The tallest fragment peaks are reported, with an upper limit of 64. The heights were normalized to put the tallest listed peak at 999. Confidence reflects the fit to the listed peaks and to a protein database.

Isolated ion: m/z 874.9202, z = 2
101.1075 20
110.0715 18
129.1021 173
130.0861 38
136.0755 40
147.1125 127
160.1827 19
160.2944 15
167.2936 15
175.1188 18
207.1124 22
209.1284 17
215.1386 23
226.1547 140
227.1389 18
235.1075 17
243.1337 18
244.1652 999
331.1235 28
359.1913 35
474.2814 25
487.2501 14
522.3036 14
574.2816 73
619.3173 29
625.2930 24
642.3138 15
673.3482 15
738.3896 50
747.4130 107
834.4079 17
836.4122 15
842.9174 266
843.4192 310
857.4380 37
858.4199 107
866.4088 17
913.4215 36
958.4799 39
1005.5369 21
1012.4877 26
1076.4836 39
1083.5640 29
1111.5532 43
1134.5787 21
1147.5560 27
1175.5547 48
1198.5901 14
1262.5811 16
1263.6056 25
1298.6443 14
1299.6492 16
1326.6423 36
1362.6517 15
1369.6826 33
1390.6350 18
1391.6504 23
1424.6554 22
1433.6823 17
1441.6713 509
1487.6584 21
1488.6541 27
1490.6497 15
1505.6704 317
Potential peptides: {"AYLRDFM[+15.9949]YVSQDPK": "99%"}
Modified residues: oxidation on M7 | Precursor error: +1.1 ppm | Bonds covered: 9 of 13 | Protein: Trifunctional enzyme subunit beta, mitochondrial (HADHB, P55084) | Stretches of unproven order: A1-Y2, L3-D5, F6-M7
Fragment ions:
mz,ion
244.1652,y2
1441.6713,b12-CH4SO
1505.6704,b12
843.4192,prec-CH4SO^2 13C
842.9174,prec-CH4SO^2
129.1021,y1-H2O
226.1547,y2-H2O
147.1125,y1
574.2816,y5
1175.5547,b9
1111.5532,b9-CH4SO
136.0755,immonium Y
1076.4836,b8
130.0861,y1-NH3
913.4215,b7
1326.6423,b11-CH4SO
359.1913,y3
619.3173,b5
331.1235,SQD internal
1488.6541,b12-NH3
1147.5560,a9
1012.4877,b8-CH4SO
1391.6504,b11 13C
207.1124,a2
1487.6584,b12-H2O
101.1075,immonium K
1390.6350,b11
227.1389,y2-NH3
866.4088,prec-NH3^2
235.1075,b2
1262.5811,b10
1362.6517,a11
836.4122,y7
673.3482,y6
487.2501,y4
1198.5901,b10-CH4SO

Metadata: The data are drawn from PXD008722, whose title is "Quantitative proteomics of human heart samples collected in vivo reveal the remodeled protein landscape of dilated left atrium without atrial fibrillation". The material is from Homo sapiens. Sample details: material: right atrium biopsy; clinical group: mitral valve regurgitation; fraction: 5. The enzyme used for digestion was trypsin. Spectra were recorded on Q Exactive using HCD fragmentation.